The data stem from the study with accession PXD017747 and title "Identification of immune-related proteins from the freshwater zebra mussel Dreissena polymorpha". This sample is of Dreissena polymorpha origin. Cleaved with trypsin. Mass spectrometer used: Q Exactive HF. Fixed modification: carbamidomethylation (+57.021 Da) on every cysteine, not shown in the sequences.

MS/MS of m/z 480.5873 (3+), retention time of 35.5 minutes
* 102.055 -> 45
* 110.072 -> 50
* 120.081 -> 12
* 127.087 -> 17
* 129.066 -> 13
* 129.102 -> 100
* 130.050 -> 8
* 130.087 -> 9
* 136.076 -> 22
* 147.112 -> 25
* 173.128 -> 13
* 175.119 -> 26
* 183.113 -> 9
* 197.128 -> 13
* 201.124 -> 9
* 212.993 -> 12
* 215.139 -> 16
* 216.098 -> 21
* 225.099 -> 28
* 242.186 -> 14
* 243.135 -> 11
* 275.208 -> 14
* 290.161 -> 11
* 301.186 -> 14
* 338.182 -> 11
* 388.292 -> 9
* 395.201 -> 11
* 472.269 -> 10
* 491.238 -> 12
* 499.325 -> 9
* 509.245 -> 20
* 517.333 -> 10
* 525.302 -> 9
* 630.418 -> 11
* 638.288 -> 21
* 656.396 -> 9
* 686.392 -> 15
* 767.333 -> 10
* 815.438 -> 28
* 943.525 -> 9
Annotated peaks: -
Peptide call: no peptide assigned